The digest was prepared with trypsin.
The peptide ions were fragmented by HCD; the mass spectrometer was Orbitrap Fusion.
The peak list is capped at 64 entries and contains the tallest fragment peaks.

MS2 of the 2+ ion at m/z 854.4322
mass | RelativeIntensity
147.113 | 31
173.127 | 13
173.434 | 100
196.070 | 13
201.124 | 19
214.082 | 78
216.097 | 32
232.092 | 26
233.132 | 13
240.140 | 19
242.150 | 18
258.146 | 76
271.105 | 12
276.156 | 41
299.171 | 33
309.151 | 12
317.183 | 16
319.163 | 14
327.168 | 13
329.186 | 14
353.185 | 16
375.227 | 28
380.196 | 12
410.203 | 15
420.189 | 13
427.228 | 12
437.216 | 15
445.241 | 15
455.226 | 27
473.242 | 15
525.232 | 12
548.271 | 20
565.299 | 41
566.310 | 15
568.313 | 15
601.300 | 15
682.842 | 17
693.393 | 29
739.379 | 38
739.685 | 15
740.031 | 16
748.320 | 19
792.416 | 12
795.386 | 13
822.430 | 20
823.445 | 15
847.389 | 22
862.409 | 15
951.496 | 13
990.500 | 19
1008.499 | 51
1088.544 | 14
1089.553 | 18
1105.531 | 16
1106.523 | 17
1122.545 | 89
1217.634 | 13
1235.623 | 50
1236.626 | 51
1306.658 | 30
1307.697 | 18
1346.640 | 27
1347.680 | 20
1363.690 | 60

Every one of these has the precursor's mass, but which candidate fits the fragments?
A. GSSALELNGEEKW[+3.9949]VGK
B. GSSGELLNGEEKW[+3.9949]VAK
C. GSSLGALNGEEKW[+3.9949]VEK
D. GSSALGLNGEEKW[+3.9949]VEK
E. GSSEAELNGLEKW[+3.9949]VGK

Answer: C, GSSLGALNGEEKW[+3.9949]VEK.

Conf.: probable, 90%
Peak annotations: y1 = 147.113; internal SL-CO = 173.127; internal SL = 201.124; b3-H2O = 214.082; b3 = 232.092; internal LGA = 242.150; y2-H2O = 258.146; y2 = 276.156; internal ALN = 299.171; b4-H2O = 327.168; y3 = 375.227; a6 = 445.241; b6-H2O = 455.226; b6 = 473.242; y4-NH3 = 548.271; y4 = 565.299; b7-H2O = 568.313; y5 = 693.393; b9-H2O = 739.379; y6 = 822.430; y7 = 951.496; y8-H2O = 990.500; y8 = 1008.499; y9-NH3 = 1105.531; y9 = 1122.545; y10-H2O = 1217.634; y10 = 1235.623; y10 iso1 = 1236.626; y11 = 1306.658; y12-NH3 = 1346.640; y12 = 1363.690